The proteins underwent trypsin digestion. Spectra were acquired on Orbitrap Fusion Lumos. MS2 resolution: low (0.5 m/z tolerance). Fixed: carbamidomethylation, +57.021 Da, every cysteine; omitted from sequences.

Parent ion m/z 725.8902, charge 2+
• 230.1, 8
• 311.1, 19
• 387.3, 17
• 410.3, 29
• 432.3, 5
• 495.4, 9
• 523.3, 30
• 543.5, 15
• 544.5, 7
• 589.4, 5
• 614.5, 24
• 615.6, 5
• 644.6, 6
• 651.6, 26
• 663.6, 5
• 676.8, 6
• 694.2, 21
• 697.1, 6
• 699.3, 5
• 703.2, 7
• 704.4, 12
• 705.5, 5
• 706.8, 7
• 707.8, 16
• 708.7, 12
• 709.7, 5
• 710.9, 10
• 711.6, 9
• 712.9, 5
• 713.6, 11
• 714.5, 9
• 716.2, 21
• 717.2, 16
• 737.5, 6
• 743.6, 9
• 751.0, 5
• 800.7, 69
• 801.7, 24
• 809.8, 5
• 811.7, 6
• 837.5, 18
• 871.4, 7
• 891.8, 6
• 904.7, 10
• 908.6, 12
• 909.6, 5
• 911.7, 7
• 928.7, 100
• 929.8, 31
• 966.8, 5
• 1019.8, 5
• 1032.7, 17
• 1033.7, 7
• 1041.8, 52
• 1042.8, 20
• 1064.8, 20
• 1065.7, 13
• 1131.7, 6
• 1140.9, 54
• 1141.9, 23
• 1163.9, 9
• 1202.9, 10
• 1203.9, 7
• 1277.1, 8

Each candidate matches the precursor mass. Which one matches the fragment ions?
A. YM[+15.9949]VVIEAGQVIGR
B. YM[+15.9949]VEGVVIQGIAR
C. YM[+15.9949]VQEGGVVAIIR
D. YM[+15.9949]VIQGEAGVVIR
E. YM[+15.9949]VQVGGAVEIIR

Final answer: D, YM[+15.9949]VIQGEAGVVIR. b and y ions matched in the spectrum: 7 for A, 7 for B, 7 for C, 19 for D and 9 for E.

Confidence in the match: 99%
Annotation: {"b2+": 311.1, "y3+": 387.3, "b3+": 410.3, "a4+": 495.4, "b4+": 523.3, "y5+": 543.5, "y6+": 614.5, "y6+ isotope": 615.6, "y12++": 644.6, "b5+": 651.6, "y7+": 743.6, "y8+": 800.7, "y8+ isotope": 801.7, "b7+": 837.5, "b8+": 908.6, "b8+ isotope": 909.6, "y9-NH3+": 911.7, "y9+": 928.7, "y9+ isotope": 929.8, "y10+": 1041.8, "y10+ isotope": 1042.8, "b10+": 1064.8, "b10+ isotope": 1065.7, "y11+": 1140.9, "y11+ isotope": 1141.9, "b11+": 1163.9, "b12+": 1277.1}